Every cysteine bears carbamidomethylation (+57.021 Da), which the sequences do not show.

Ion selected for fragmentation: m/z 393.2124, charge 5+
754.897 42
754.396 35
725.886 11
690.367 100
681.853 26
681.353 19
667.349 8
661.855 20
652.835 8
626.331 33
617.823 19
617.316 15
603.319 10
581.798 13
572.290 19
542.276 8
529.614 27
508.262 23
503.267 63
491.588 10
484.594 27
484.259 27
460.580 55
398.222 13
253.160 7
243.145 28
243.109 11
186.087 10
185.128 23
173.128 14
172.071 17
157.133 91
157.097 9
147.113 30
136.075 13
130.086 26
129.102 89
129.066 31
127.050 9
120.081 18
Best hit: ALGGGVGAGAGAPRRHPDFAK
Confidence: 0.90
Modified residues: none; Error: -4.5 ppm; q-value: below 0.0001; Protein match: Trithorax group protein osa (LOC113499557, A0A7E5W5B5); Protein's organism: Trichoplusia ni; Observed mass: 1961.026 Da; Order not shown by the fragments: A1-L2, G3-V6, A10-A20
Fragment assignments: 690.37: y13^2 | 157.13: a2 | 129.10: y1-H2O | 503.27: y15^3 | 460.58: y13^3 | 754.90: y15^2+i | 754.40: y15^2 | 129.07: internal GA | 147.11: y1 | 484.59: y14^3+i | 484.26: y14^3 | 130.09: y1-NH3 | 681.85: y13-NH3^2 | 185.13: b2 | 661.86: y12^2 | 617.82: y11-NH3^2 | 120.08: imm. F | 172.07: internal GGG | 725.89: y14^2 | 186.09: internal GAG | 157.10: internal GV

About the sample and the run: In terms of species, the sample is from Trichoplusia ni. Sample conditions: strain: High Five cells; material: purified recombinant human UBR4/KCMF1/CALM1 complex with copurified insect proteins; extract: HisTrap affinity and size-exclusion purification. The digest was prepared with trypsin. Data were collected with HCD fragmentation on Orbitrap Exploris 480.